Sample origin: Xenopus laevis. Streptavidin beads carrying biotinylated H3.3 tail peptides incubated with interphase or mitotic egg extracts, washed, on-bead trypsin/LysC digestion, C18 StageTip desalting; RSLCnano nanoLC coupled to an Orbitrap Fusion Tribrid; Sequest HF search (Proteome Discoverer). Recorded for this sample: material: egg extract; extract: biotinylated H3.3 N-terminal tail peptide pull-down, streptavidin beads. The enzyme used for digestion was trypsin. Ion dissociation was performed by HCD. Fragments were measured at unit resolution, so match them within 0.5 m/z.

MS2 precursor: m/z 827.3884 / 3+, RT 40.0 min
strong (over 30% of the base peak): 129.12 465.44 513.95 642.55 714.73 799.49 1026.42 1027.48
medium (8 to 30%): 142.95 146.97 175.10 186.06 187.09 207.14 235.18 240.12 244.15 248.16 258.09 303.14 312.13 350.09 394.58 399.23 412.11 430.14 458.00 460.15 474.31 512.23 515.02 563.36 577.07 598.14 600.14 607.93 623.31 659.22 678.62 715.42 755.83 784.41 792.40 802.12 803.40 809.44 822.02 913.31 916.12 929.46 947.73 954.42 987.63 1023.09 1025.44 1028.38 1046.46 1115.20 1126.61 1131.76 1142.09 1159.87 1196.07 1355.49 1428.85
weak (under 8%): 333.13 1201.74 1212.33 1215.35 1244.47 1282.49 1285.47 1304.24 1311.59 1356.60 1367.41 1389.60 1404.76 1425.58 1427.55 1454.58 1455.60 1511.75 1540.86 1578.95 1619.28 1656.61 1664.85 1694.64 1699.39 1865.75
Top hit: AAANHNAEEDFNAVPHSFVFHR - near certain, 99%
Molecular formula: C110H154N34O33
Theoretical neutral mass: 2479.1418 Da
Bond coverage: 10 of 21
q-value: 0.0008
Observed mass: 2479.143 Da
Order taken from the database: A3-A7, E8-D10, F11-N12, S17-F20
Peaks accounted for:
mz,ion
142.95,b2
175.10,y1
186.06,a3
312.13,y2
465.44,y7 2+
512.23,b10 2+
513.95,y8 2+
563.36,y9 2+
642.55,b12 2+
678.62,b13 2+
792.40,y6
916.12,y15 2+
929.46,y7
1026.42,y8
1196.07,y21-H2O 2+
1355.49,b13
1356.60,b13 M+1
1454.58,b14
1455.60,b14 M+1